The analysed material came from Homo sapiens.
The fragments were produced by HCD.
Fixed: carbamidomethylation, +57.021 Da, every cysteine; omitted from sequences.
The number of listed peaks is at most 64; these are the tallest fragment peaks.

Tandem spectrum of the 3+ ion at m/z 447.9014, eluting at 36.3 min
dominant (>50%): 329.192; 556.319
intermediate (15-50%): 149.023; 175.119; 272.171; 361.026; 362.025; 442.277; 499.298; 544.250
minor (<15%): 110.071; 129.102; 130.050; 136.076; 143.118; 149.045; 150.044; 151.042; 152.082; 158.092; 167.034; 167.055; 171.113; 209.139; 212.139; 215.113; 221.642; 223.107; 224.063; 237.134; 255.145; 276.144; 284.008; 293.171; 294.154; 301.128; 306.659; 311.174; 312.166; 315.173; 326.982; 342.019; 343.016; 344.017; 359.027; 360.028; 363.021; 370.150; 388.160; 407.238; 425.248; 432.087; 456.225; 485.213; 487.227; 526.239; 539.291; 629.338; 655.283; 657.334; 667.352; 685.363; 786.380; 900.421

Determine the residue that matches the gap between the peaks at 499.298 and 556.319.
The residue matching the gap of 57.021 is glycine (G), residue mass 57.021.

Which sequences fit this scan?
SYHVGLEGGLGPR (0.99)

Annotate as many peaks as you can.
329.192 [y3], 556.319 [y6], 442.277 [y4], 175.119 [y1], 499.298 [y5], 272.171 [y2], 544.250 [b5], 388.160 [b3], 143.118 [internal GL-CO], 110.071 [Imm-H], 370.150 [b3-H2O], 312.166 [y3-NH3], 667.352 [y7-H2O], 657.334 [b6], 221.642 [y4(2+)], 685.363 [y7], 237.134 [internal HV], 255.145 [y2-NH3], 294.154 [internal HVG], 487.227 [b4], 900.421 [b9], 171.113 [internal GL], 629.338 [a6], 223.107 [a2], 526.239 [b5-H2O], 209.139 [internal HV-CO], 158.092 [y1-NH3], 301.128 [internal YH], 786.380 [b7], 539.291 [y6-NH3], 407.238 [internal HVGL], 136.076 [Imm-Y], 425.248 [y4-NH3]